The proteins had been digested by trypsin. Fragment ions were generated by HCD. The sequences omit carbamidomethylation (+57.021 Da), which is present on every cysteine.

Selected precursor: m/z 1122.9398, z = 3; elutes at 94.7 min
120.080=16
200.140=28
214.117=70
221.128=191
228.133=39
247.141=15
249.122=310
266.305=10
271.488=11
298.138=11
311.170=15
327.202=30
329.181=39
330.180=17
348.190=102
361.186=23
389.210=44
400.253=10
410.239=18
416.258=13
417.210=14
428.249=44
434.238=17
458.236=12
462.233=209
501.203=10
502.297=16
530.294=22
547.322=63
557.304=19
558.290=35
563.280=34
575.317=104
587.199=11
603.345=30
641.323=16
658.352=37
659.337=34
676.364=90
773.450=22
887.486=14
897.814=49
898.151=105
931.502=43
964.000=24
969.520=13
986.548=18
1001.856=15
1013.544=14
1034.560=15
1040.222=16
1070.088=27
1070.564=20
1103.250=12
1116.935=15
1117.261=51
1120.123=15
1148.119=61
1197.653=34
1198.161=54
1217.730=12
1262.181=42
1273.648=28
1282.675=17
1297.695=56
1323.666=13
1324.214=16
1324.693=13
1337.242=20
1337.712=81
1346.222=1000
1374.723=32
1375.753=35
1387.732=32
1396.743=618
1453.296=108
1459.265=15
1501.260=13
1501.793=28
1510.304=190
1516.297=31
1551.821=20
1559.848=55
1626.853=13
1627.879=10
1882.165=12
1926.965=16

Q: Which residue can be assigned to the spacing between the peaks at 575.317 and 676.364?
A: The two peaks differ by 101.047; this matches threonine (T), residue mass 101.048.

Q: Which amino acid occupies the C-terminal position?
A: That is lysine (K).

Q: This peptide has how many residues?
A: Length: 32 residues.

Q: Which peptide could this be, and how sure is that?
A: {"TFVNITPAEVGVLVGKDRSSFYVNGLTLGGQK": "secure, 99%"}

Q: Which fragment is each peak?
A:
389.210: y4
502.297: y5
603.345: y6
773.450: y8
887.486: y9
986.548: y10
1626.853: y15
1926.965: y18
964.000: y18 2+
1013.544: y19 2+
1070.088: y20 2+
1148.119: y22 2+
1197.653: y23 2+
1262.181: y24 2+
1346.222: y26 2+
1396.743: y27 2+
1453.296: y28 2+
1510.304: y29 2+
1559.848: y30 2+
249.122: b2
348.190: b3
462.233: b4
575.317: b5
676.364: b6
1297.695: b24 2+
969.520: y10-NH3
1337.712: y26-NH3 2+
1387.732: y27-H2O 2+
1501.793: y29-NH3 2+
330.180: b3-H2O
557.304: b5-H2O
558.290: b5-NH3
658.352: b6-H2O
659.337: b6-NH3
1324.693: b13-NH3
221.128: a2
434.238: a4
547.322: a5
1116.935: prec-H2O 3+
1117.261: prec-NH3 3+
200.140: internal-NI-CO
214.117: internal-VN
228.133: internal-NI
247.141: internal-FV
298.138: internal-PAE
311.170: internal-NIT-H2O
327.202: internal-VNI
329.181: internal-NIT
361.186: internal-FVN
428.249: internal-VNIT
120.080: imm. F
1198.161: y23 2+ M+1

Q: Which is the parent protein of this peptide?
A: Profilin-1 (PFN1, P07737), residues 39 to 70.